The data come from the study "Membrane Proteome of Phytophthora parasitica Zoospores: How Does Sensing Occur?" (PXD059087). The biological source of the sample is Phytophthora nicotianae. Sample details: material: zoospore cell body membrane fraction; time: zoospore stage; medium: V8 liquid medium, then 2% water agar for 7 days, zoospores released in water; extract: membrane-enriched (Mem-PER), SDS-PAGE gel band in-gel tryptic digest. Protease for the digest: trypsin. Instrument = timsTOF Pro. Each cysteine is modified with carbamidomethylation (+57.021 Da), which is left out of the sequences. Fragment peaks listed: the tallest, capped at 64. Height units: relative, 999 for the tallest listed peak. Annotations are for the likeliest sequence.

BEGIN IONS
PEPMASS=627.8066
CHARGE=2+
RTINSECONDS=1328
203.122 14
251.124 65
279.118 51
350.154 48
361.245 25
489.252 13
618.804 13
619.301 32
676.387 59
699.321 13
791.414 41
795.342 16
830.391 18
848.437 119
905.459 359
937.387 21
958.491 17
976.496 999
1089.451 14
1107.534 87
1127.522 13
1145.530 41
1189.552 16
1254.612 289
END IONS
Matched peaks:
361.245: y3
676.387: y6
791.414: y7
848.437: y8
905.459: y9
976.496: y10
1107.534: y11
279.118: b2
350.154: b3
958.491: y10-H2O
251.124: a2
618.804: precursor-H2O++
1254.612: precursor
Matches:
1) FMAGGDTDVTLK (secure, 99%)
Chemical formula: C54H87N13O19S | Precursor neutral mass: 1253.599 Da | Residues whose order the peaks leave open: T7-V9, T10-K12